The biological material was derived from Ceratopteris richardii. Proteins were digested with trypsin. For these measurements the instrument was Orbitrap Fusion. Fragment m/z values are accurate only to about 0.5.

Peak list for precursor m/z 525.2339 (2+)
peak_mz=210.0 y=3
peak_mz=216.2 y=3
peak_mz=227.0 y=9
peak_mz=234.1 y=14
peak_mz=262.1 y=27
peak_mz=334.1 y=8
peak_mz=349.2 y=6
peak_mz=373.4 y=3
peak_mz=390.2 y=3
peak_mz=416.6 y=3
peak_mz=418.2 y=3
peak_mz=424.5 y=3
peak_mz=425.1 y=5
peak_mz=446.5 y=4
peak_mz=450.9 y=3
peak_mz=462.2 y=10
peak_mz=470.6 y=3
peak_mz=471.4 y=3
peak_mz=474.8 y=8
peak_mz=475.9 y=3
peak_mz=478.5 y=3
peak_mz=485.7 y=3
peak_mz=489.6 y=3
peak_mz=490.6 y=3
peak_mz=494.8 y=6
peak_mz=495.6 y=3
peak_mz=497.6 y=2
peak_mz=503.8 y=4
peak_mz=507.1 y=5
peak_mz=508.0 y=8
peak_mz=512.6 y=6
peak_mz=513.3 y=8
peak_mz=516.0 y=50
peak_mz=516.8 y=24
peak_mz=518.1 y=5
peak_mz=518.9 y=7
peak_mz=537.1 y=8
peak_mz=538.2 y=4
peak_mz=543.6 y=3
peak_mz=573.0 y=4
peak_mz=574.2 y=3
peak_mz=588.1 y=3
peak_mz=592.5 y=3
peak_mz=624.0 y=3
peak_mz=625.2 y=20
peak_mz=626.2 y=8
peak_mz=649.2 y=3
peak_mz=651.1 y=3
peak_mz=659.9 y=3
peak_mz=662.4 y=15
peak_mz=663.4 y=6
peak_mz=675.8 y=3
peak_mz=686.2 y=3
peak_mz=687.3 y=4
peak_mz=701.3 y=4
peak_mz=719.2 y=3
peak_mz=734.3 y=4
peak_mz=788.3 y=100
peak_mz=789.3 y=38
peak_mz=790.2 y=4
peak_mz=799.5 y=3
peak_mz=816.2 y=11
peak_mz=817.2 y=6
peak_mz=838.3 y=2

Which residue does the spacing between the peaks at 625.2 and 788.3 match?
Delta = 163.1; match: tyrosine (Y) (residue mass 163.1).

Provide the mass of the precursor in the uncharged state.
Computed: 1048.453 Da. Method: (m/z − 1.00728) × 2.

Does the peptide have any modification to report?
Yes. To report: carbamidomethylation on C2.

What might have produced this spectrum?
TC[+57.0215]YYLDSK 0.99

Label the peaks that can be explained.
y6 (788.3) | parent-H2O++ (516.0) | y6 iso1 (789.3) | b2 (262.1) | y5 (625.2) | y2 (234.1) | b6 (816.2) | y4 (462.2) | y5 iso1 (626.2) | y3 (349.2) | b6 iso1 (817.2) | b3 (425.1) | b5 (701.3) | b4 (588.1)

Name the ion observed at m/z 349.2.
m/z: 349.2 | Ion: y3 | Description: the last 3 residues (DSK), charge 1+